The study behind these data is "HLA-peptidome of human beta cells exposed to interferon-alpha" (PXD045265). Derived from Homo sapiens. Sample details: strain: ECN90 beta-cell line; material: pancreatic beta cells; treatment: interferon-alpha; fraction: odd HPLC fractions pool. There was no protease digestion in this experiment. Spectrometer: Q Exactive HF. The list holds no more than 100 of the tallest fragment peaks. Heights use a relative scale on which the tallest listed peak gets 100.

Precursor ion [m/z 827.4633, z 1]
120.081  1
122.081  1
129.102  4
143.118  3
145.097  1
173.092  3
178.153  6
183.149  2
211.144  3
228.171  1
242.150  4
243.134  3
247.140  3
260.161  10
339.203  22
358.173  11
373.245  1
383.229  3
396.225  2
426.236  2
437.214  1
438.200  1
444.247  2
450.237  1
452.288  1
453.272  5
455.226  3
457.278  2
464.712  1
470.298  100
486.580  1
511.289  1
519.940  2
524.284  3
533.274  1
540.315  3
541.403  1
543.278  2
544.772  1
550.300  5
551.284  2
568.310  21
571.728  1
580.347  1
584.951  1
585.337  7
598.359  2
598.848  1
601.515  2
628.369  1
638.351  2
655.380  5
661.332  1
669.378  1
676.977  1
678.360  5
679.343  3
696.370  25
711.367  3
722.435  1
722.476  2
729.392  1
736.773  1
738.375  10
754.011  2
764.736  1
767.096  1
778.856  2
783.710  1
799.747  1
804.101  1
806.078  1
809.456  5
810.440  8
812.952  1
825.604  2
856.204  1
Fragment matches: 260.161 y2+ +QL | 373.245 y3+ +L | 470.298 y4+ +P | 598.359 y5+ +Q | 655.380 y6+ +G | 173.092 b2+ +TA | 358.173 b4+ +GQ | 455.226 b5+ +P | 568.310 b6+ +L | 696.370 b7+ +Q | 242.150 y2-H2O+ | 452.288 y4-H2O+ | 453.272 y4-NH3+ | 638.351 y6-NH3+ | 437.214 b5-H2O+ | 438.200 b5-NH3+ | 550.300 b6-H2O+ | 551.284 b6-NH3+ | 678.360 b7-H2O+ | 679.343 b7-NH3+ | 145.097 a2+ | 540.315 a6+ | 809.456 parent-H2O+ | 810.440 parent-NH3+ | 183.149 internal PL-CO | 211.144 internal PL | 339.203 internal QPL | 396.225 internal GQPL
Top candidate: TAGQPLQL
Est. probability: 99%
Chemical formula: C36H62N10O12
Calculated mass: 826.4549 Da
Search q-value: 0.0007
Precursor neutral mass: 826.456 Da